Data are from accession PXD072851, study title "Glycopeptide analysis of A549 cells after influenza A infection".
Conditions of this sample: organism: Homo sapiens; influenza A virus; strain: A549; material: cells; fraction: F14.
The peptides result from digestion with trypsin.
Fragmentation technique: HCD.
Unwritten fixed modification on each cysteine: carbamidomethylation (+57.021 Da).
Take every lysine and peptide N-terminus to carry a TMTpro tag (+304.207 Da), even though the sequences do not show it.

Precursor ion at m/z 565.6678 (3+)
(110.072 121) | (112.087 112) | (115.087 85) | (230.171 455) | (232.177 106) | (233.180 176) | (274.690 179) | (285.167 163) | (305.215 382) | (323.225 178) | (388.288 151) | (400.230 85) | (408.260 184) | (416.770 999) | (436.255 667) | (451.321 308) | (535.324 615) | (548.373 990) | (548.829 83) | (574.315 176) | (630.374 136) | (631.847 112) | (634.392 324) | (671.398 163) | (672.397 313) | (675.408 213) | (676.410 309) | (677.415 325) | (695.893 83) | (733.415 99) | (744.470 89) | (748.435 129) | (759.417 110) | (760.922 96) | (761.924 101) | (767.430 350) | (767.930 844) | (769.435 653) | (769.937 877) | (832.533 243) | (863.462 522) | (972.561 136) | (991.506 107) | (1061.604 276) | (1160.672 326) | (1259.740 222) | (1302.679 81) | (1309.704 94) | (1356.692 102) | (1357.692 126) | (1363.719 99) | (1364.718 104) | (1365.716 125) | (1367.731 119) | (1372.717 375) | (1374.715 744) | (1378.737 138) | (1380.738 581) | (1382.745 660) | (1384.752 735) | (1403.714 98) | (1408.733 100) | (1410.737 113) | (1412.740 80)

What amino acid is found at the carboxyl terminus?
K = lysine.

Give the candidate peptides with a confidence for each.
MVVNDAGRPK
Confidence: 99%

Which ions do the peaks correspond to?
- immonium R-NH3, 112.087
- y2++, 274.690
- internal-AGR, 285.167
- whole tag, 305.215
- a1, 408.260
- y5++, 416.770
- b1, 436.255
- y1, 451.321
- b2, 535.324
- y2, 548.373
- b8++, 574.315
- y9++, 630.374
- b3, 634.392
- y4-NH3, 744.470
- b4, 748.435
- y5, 832.533
- b5, 863.462
- y7, 1061.604
- y8, 1160.672
- y9, 1259.740